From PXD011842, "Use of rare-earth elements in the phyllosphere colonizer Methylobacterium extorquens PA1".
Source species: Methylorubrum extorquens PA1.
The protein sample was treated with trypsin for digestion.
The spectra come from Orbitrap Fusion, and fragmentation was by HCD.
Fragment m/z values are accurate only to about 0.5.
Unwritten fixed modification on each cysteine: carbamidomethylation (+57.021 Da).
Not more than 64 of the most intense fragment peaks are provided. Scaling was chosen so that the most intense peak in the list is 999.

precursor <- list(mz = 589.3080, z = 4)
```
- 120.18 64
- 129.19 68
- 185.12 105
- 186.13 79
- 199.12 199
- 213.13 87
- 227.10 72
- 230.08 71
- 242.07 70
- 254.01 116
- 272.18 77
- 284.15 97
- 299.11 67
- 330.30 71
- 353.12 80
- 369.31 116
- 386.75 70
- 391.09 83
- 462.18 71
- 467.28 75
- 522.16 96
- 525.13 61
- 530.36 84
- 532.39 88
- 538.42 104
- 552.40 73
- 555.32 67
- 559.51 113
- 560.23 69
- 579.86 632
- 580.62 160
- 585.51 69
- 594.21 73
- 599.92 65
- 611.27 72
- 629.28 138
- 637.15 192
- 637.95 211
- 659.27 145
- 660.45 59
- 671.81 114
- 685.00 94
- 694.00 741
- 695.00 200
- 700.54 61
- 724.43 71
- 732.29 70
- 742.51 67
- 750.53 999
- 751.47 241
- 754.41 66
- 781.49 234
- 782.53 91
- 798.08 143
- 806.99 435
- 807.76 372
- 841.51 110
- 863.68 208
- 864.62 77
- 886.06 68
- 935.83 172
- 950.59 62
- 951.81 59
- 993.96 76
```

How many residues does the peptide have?
Length: 21 residues.

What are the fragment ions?
750.53 is y(12)++ | 694.00 is y(11)++ | 579.86 is y(9)++ | 806.99 is y(13)++ | 863.68 is y(14)++ | 637.15 is y(10)++ | 935.83 is y(16)++ | 659.27 is y(5)+ | 798.08 is y(13)-H2O++ | 629.28 is b(7)+ | 538.42 is y(13)+++ | 522.16 is y(4)+ | 685.00 is y(11)-H2O++ | 532.39 is b(11)-H2O++ or y(13)-H2O+++ | 530.36 is y(8)++ | 353.12 is b(4)-NH3+ | 467.28 is b(5)-H2O+ | 611.27 is b(7)-H2O+ | 724.43 is b(8)-H2O+ | 330.30 is y(5)++ | 299.11 is b(3)+ | 742.51 is b(8)+ | 120.18 is imm. F | 950.59 is b(10)-H2O+ | 525.13 is b(6)-NH3+ | 660.45 is y(5)+ M+1

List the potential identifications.
* QGLADGSLLLIDVREDHEFAR [firm]

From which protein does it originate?
Sulfurtransferase (KEC54_25895, A0AAX3WDZ6), residues 13 to 33; number of other genes with the same peptide: 1.

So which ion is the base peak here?
The peak at m/z 750.53 is y(12)++: the last 12 residues (LIDVREDHEFAR), charge 2+.